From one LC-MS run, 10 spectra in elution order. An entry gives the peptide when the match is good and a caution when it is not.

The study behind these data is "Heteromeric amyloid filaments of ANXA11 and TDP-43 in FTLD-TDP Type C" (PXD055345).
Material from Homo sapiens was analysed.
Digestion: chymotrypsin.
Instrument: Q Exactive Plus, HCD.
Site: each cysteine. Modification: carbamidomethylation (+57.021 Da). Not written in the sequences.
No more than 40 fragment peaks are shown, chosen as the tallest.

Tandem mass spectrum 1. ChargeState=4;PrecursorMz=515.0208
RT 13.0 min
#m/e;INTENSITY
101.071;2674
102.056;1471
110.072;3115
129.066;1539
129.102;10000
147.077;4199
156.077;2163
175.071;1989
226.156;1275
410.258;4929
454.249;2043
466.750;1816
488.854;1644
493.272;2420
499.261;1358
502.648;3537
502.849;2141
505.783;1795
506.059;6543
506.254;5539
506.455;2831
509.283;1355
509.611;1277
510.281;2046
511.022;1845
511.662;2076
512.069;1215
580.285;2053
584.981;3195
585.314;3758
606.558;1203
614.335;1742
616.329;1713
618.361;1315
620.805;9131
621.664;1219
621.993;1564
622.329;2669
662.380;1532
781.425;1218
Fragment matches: no assignments
Likeliest peptide: not identified

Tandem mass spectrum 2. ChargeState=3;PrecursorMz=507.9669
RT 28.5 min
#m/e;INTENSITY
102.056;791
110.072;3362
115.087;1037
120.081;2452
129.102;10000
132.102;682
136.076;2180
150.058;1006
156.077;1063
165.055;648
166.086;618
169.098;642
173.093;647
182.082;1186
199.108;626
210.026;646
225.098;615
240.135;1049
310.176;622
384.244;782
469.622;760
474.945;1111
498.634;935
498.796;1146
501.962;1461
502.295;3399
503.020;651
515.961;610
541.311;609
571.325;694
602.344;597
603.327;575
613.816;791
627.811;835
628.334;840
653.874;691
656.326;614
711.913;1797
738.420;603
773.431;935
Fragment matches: no assignments
Likeliest peptide: no peptide assigned

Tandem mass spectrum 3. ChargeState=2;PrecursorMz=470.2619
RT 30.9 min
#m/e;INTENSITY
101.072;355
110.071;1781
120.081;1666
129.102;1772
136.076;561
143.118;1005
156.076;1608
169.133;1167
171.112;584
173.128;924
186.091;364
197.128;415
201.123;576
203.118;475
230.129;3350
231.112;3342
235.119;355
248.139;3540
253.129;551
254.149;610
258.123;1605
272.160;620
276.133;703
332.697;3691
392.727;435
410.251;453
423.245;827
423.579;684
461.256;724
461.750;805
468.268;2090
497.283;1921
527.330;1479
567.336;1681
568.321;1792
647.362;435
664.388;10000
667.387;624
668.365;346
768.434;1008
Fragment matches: y_1 +H 156.076, y_4 +GRV 468.268, y_5 +V 567.336, y_6 +P 664.388, y_6²⁺ 332.697, b_2 +QF 276.133, b_7²⁺ 392.727, y_6-NH3 647.362, b_2-H2O 258.123, a_1 101.072, a_2 248.139, prec-H2O²⁺ 461.256, prec-NH3²⁺ 461.750, internal PV-CO 169.133, internal PV 197.128, internal PVG 254.149, internal PVGR 410.251, immonium H 110.071, immonium F 120.081
Likeliest peptide: QFPVGRVH (prob. 85%) or another sequence or form (prob. 15%)

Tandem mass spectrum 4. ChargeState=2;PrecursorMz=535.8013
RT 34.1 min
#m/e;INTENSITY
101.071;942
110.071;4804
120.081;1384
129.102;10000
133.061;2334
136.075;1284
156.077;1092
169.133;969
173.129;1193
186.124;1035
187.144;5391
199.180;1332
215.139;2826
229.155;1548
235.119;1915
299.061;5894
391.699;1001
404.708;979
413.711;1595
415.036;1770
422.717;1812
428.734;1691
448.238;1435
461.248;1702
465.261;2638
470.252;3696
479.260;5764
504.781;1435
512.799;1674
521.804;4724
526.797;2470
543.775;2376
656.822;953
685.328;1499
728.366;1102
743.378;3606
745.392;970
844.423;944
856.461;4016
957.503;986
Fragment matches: no assignments
Likeliest peptide: unassigned

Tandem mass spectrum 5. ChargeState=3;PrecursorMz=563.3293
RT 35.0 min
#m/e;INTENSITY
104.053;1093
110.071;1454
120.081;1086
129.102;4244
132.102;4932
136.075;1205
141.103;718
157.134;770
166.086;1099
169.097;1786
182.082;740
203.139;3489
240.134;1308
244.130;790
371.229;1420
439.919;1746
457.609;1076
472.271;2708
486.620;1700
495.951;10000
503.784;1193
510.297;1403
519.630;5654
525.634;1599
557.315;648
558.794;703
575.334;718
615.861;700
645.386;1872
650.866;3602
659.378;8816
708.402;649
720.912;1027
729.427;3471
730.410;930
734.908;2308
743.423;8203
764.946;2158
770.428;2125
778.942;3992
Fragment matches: y_1 +L 132.102, y_2 +A 203.139, y_4 +PA 371.229, y_16³⁺ 525.634, b_11²⁺ 575.334, b_13²⁺ +PA 659.378, b_15²⁺ +PA 743.423, b_16²⁺ +A 778.942, b_13-NH3²⁺ 650.866, b_15-NH3²⁺ 734.908, b_16-NH3²⁺ 770.428, a_2 157.134, internal PA-CO 141.103, internal PA 169.097, internal PAA 240.134
Likeliest peptide: IAERARGRPAAPAPAAL (prob. 90%)

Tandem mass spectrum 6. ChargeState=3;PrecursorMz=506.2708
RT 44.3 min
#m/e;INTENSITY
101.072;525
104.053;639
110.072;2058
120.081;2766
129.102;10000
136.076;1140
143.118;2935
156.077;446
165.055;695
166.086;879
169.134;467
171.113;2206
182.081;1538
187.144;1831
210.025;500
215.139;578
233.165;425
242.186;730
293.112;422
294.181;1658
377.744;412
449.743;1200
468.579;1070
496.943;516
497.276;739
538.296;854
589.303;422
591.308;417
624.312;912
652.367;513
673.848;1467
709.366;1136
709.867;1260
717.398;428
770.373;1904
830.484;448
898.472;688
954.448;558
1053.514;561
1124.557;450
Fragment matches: y_1 +F 166.086, y_2 +K 294.181, y_11²⁺ 624.312, y_12²⁺ +V 673.848, y_13²⁺ +A 709.366, b_2 +VA 171.113, b_11 1124.557, a_2 143.118, a_3 242.186, immonium Q 101.072, immonium M 104.053, immonium H 110.072, immonium F 120.081, y_13²⁺ isotope 709.867
Likeliest peptide: VAVGDHASKQMVKF (prob. 98%)

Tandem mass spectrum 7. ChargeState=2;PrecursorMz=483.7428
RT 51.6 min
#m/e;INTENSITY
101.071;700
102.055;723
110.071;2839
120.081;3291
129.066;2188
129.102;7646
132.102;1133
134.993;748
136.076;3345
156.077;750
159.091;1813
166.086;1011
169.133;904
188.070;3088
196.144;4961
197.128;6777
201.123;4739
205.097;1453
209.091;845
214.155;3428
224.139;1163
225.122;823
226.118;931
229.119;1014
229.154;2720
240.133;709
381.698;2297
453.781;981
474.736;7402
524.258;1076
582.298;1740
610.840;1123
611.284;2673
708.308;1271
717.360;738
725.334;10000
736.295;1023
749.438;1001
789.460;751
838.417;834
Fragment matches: y_1 +W 205.097, y_3 +RY 524.258, y_4 +S 611.284, y_5 +N 725.334, y_6 +I 838.417, b_6²⁺ 381.698, y_5-NH3 708.308, b_2-H2O 224.139, b_2-NH3 225.122, b_5-NH3 582.298, a_1 101.071, a_2 214.155, prec-H2O²⁺ 474.736, immonium Y 136.076, immonium W 159.091
Likeliest peptide: QINSRYW (prob. 98%)

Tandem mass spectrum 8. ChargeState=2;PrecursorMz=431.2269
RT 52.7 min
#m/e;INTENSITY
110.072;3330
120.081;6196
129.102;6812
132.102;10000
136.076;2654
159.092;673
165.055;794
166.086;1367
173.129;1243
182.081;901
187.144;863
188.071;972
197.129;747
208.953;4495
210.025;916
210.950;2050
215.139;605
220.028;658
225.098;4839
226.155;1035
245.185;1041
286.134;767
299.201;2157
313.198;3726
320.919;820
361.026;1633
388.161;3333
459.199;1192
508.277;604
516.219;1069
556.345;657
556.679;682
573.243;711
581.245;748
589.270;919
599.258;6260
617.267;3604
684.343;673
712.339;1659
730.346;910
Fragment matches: y_1 +L 132.102, y_2 +L 245.185, b_2 +SH 225.098, b_3 +Y 388.161, b_4 +A 459.199, b_5 +G 516.219, b_6 +T 617.267, b_7 +L 730.346, b_6-H2O 599.258, b_7-H2O 712.339, a_6 589.270, internal TL-CO 187.144, internal TL-H2O 197.129, internal TL 215.139, immonium H 110.072, immonium Y 136.076
Likeliest peptide: SHYAGTLL (prob. 95%)

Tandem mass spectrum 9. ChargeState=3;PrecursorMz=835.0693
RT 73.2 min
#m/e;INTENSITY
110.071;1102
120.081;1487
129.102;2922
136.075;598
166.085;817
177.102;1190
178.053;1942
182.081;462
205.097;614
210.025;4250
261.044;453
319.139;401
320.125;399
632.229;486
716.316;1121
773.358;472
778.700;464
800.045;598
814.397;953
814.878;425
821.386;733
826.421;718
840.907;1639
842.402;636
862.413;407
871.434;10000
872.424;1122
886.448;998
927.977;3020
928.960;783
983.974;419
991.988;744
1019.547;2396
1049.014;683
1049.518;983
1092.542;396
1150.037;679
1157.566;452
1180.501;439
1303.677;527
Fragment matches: y_9 1049.518, y_16²⁺ 871.434, y_17²⁺ +L 927.977, y_18²⁺ +Q 991.988, y_19²⁺ +N 1049.014, y_20²⁺ +S 1092.542, y_21²⁺ +D 1150.037, b_2 +GF 205.097, b_3 +D 320.125, y_15-NH3²⁺ 814.397, b_6-NH3 632.229, a_2 177.102, immonium F 120.081
Likeliest peptide: GFDSNQLPANAPIEDRRSAATCL (prob. 90%)

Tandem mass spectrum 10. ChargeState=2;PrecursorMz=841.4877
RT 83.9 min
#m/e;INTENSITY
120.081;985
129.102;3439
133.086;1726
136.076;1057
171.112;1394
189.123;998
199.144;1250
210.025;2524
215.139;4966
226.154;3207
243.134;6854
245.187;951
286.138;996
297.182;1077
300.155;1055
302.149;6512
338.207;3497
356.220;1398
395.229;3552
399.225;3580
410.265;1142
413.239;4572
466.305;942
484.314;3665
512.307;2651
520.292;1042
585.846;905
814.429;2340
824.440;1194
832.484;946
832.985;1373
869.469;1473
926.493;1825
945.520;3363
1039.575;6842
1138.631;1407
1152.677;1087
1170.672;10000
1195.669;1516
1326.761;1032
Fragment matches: y_2 +LL 245.187, y_9 945.520, y_11 +PK 1170.672, y_11²⁺ 585.846, y_13 +GV 1326.761, b_2 +EL 243.134, b_3 +L 356.220, b_4 +G 413.239, b_5 +V 512.307, b_3-H2O 338.207, b_4-H2O 395.229, a_2 215.139, a_5 484.314, prec-H2O²⁺ 832.484, prec-NH3²⁺ 832.985, internal LG 171.112, internal PK 226.154
Likeliest peptide: ELLGVPKPKESTTGLL (prob. 90%)